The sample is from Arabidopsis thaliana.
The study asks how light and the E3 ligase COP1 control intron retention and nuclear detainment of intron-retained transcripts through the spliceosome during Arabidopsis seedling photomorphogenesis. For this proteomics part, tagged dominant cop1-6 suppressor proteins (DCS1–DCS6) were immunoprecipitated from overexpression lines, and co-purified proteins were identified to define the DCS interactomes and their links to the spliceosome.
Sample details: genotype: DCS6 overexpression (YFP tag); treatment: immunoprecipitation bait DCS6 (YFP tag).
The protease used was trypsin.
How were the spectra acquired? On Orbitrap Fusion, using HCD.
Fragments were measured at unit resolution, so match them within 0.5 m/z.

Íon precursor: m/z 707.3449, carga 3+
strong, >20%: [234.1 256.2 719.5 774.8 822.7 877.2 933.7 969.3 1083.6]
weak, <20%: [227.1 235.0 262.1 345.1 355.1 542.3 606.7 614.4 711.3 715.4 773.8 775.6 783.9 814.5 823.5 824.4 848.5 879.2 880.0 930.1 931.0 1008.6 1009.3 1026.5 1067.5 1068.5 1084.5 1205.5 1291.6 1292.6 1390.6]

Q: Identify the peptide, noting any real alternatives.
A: {"NFTNPGVVSHNEILEMYR": 0.99}

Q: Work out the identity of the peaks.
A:
m/z 234.1: a2
m/z 262.1: b2
m/z 345.1: b3-H2O
m/z 711.3: y5
m/z 773.8: y13++
m/z 822.7: y14++
m/z 824.4: y6
m/z 879.2: y15++
m/z 930.1: y16++
m/z 1067.5: y8
m/z 1068.5: y8 isotope
m/z 1291.6: y10
m/z 1292.6: y10 isotope
m/z 1390.6: y11

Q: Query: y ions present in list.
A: y5, y6, y8, y10, y11, y13, y14, y15 and y16.

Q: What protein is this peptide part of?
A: Trifunctional UDP-glucose 4,6-dehydratase/UDP-4-keto-6-deoxy-D-glucose 3,5-epimerase/UDP-4-keto-L-rhamnose-reductase RHM1 (RHM1, Q9SYM5), residues 592 to 609 (shared; other genes: 3).

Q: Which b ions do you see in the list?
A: b2.

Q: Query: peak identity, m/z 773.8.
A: m/z 773.8: y13++, the last 13 residues (GVVSHNEILEMYR), charge 2+.